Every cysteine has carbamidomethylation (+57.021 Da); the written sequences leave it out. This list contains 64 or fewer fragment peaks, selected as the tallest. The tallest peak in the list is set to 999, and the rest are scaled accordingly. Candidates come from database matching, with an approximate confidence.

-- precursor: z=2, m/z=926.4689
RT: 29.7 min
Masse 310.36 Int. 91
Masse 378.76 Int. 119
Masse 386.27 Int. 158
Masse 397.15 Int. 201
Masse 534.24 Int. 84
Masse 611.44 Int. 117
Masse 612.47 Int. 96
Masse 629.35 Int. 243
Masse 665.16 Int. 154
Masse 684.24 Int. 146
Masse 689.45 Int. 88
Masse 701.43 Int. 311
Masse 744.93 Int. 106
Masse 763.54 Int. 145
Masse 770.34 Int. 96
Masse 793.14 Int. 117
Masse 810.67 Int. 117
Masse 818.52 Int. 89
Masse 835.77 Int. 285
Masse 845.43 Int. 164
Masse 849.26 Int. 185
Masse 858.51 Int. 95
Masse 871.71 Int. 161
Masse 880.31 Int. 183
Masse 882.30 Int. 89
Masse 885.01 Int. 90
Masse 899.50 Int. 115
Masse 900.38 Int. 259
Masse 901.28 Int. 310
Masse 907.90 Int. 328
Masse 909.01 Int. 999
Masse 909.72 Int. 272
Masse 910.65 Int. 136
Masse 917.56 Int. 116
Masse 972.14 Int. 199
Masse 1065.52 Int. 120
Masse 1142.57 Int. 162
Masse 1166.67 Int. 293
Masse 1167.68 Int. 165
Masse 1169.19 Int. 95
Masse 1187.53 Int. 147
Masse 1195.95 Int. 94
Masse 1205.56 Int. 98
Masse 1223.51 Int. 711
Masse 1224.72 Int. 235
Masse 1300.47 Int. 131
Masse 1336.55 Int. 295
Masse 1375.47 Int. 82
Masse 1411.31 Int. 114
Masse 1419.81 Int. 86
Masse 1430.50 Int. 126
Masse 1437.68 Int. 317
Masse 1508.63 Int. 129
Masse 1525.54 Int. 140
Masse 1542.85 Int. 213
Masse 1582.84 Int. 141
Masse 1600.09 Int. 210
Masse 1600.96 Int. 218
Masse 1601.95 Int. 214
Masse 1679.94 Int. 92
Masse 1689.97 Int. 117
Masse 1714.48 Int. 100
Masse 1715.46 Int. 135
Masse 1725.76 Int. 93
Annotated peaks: 665.16 y_5, 793.14 y_6 +Q, 880.31 y_7 +S, 1065.52 y_9 +NA, 1166.67 y_10 +T, 1223.51 y_11 +G, 1336.55 y_12 +L, 1437.68 y_13 +T, 629.35 b_5, 901.28 b_8 +GTN, 1187.53 b_11 +ASQ, 1300.47 b_12 +L, 1542.85 b_14 +EL, 534.24 y_4-H2O, 1205.56 y_11-H2O, 397.15 b_3-H2O, 770.34 b_7-NH3, 1525.54 b_14-NH3, 917.56 p-H2O^2, 1167.68 y_10 isotope
Candidates, best first:
- HNYTLGTNASQLELYK (near certain)
Backbone bonds with an ion: 11 of 15
Protein match: Adenylosuccinate synthetase (Tb11.02.1120, Q386E7)
Protein positions: 12-27
Organism: Trypanosoma brucei
Precursor neutral mass: 1850.923 Da

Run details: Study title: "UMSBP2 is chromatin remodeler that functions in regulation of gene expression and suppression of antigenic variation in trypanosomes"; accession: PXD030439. The biological source of the sample is Trypanosoma brucei. Sample details: material: cell lysate; treatment: affinity pull-down with TbUMSBP2 bait; extract: high-salt eluate, SDS-PAGE gel band, tryptic digest. Digest: trypsin. Acquisition: CID on LTQ Orbitrap. Expect fragment mass errors of up to 0.5 m/z.